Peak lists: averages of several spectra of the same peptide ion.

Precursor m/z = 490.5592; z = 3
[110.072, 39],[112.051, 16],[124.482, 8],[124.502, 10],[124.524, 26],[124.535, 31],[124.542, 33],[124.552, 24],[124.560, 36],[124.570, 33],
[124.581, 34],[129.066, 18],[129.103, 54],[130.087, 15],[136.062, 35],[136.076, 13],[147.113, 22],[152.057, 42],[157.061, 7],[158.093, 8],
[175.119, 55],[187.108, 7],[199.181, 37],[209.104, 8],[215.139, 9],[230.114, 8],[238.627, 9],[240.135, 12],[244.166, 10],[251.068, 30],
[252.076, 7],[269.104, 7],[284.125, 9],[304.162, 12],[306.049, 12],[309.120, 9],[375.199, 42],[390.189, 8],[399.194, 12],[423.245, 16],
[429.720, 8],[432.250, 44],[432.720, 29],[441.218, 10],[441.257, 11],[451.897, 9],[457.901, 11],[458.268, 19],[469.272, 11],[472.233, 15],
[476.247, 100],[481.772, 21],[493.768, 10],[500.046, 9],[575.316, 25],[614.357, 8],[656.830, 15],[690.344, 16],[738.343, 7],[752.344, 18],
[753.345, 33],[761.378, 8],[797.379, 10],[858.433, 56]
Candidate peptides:
1. SS[+79.9663]TQKPADVTAER	0.55
2. S[+79.9663]STQKPADVTAER	0.35
3. SST[+79.9663]QKPADVTAER	0.10
Species: Escherichia coli
Peak annotations, assuming the first: b2-H3PO4 157.061, y1-NH3 158.093, y1 175.119, y4-NH3++ 230.114, y4++ 238.627, PAD internal 284.125, y2 304.162, y3 375.199, b8-H3PO4++ 399.194, y8++ 429.720, precursor-H3PO4+++ 457.901, y4 476.247, y9++ 493.768, y5 575.316, y6 690.344, y7 761.378, b8-H3PO4 797.379, y8 858.433

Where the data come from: In terms of species, the sample is from Escherichia coli. Note that fragmentation was by HCD.